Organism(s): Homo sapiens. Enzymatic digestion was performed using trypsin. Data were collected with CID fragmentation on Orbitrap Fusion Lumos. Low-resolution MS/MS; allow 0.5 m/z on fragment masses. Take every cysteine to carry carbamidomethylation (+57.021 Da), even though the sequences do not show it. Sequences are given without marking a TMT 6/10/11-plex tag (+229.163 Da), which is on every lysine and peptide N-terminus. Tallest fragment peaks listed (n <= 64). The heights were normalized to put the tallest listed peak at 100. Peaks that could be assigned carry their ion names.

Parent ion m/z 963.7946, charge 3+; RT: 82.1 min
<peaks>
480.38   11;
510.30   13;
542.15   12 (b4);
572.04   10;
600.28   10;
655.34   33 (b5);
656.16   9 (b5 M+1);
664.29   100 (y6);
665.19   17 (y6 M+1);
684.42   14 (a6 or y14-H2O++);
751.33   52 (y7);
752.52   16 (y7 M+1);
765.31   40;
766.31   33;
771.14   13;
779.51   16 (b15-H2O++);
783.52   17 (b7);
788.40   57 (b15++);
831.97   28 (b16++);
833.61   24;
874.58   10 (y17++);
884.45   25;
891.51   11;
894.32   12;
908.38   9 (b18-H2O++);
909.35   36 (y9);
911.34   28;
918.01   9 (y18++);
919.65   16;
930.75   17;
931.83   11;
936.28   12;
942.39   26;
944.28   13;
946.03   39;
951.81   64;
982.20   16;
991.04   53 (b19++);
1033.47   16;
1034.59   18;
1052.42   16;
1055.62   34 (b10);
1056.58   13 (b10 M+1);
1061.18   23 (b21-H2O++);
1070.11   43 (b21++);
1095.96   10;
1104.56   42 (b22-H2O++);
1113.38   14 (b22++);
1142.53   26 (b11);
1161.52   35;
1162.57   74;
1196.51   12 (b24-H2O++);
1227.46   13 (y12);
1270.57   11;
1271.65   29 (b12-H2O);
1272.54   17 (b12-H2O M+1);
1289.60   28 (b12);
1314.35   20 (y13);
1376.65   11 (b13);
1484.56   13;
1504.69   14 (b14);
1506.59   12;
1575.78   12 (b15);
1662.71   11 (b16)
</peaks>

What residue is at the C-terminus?
R, arginine.

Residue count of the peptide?
It contains 28 residues.

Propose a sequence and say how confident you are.
#1 AAGLLGANSASFSQASGNM(ox)GTSPSSM(ox)AR (very high)